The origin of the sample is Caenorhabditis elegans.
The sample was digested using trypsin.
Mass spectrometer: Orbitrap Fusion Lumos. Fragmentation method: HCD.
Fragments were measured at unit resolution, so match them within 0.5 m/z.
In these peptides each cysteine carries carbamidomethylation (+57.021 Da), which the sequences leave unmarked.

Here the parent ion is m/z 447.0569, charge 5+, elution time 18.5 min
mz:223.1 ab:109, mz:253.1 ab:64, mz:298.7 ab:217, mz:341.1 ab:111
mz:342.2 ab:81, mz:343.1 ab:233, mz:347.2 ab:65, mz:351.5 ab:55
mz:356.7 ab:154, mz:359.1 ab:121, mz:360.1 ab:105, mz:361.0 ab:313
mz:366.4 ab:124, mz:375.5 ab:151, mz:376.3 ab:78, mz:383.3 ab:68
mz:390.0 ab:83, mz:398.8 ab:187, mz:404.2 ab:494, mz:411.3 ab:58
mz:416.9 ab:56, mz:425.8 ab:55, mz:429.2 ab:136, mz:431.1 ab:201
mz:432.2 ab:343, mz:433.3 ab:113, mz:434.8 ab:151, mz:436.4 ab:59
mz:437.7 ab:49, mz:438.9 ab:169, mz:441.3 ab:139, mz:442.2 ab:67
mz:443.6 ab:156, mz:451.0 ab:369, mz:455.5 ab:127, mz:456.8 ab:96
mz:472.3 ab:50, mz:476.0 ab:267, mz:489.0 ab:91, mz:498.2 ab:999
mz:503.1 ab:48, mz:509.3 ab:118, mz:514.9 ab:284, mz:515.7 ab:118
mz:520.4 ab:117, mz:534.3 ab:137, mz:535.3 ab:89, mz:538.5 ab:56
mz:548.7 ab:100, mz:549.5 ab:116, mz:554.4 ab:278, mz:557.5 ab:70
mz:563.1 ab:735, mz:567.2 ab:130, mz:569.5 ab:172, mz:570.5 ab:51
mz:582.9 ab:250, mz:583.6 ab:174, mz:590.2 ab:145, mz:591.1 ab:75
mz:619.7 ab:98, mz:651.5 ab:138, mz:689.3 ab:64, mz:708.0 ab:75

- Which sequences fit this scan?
  CRDTGVKLHGITPARPIALR (0.99)

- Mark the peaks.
  - 498.2: y9++
- 563.1: b10++
- 404.2: a3
- 432.2: b3
- 582.9: y11++
- 569.5: y5
- 443.6: parent-H2O^5
- 590.2: b5
- 651.5: y12++
- 534.3: b9++
- 433.3: b3 isotope
- 619.7: b11++
- 591.1: b5 isotope
- 708.0: y13++
- 689.3: b6
- 570.5: y5 isotope
- 472.3: y4

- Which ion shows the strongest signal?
  Peak at m/z 498.2, assigned y9++: the last 9 residues (TPARPIALR), charge 2+.

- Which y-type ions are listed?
  y4, y5, y9, y11, y12 and y13.

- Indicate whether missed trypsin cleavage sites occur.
  Cleavage did not occur after R2 and K7; the total is 2.

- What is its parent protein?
  Large ribosomal subunit protein eL34 (rpl-34, A3QMC5), residues 44 to 63.